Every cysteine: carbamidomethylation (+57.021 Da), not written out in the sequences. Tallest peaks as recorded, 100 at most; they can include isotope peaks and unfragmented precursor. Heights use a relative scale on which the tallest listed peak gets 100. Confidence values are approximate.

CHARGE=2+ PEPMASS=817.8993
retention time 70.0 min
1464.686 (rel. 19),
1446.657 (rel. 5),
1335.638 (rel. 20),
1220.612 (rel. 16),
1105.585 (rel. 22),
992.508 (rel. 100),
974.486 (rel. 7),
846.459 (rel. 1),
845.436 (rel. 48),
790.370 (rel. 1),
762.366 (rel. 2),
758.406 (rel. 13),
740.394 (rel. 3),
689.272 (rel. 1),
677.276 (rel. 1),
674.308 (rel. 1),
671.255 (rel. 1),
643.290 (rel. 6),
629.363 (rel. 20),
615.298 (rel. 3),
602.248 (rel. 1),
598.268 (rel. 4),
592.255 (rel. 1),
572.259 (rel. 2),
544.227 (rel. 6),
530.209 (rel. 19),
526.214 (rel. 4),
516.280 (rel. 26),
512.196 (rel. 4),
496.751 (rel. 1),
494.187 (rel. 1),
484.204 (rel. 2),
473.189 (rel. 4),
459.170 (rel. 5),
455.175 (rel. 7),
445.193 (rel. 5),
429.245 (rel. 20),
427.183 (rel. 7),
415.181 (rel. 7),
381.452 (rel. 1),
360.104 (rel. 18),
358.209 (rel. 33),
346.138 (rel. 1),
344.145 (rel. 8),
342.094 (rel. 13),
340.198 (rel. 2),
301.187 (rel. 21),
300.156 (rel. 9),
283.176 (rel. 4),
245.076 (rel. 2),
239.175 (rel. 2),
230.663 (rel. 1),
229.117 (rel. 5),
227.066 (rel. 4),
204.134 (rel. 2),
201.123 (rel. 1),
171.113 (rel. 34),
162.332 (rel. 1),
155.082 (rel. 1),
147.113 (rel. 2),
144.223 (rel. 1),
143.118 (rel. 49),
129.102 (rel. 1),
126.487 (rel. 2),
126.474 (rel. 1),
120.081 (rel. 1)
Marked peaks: 992.508 [y(10)], 143.118 [a(2)], 845.436 [y(9)], 171.113 [b(2)], 358.209 [y(4)], 516.280 [y(6)], 1105.585 [y(11)], 301.187 [y(3)], 429.245 [y(5)], 629.363 [y(7)], 1335.638 [y(13)], 1464.686 [y(14)], 530.209 [b(5)], 360.104 [EDD internal], 1220.612 [y(12)], 758.406 [y(8)], 342.094 [EDD-H2O internal], 300.156 [b(3)], 344.145 [VED internal], 415.181 [b(4)], 974.486 [y(10)-H2O], 643.290 [b(6)], 229.117 [VE internal], 459.170 [VEDD internal], 1446.657 [y(14)-H2O], 512.196 [b(5)-H2O], 473.189 [EDDI internal], 283.176 [y(3)-H2O], 227.066 [ED-H2O internal], 615.298 [a(6)], 740.394 [y(8)-H2O], 245.076 [ED internal], 762.366 [a(7)], 204.134 [y(2)], 340.198 [y(4)-H2O], 147.113 [y(1)], 790.370 [b(7)], 120.081 [F immonium], 496.751 [y(10) 2+], 201.123 [LS internal], 129.102 [y(1)-H2O], 155.082 [GP internal]
First choice: AVEDDIFSELSAGPGK
Probability correct: 99%
Elemental formula: C71H111N17O27
Monoisotopic mass: 1633.7835 Da
Bonds covered: 14 of 15
Taxon: Sordaria macrospora
Observed mass: 1633.784 Da

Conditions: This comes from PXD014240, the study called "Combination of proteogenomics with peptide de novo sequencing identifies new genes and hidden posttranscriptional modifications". The material is from Sordaria macrospora. Recorded for this sample: strain: R19027 (wild type); genotype: wild type; genome: PRJNA391581; material: mycelium; time: 7 days; medium: BMM liquid medium; method: trypsin digestion, pH 8. The enzyme used for digestion was trypsin.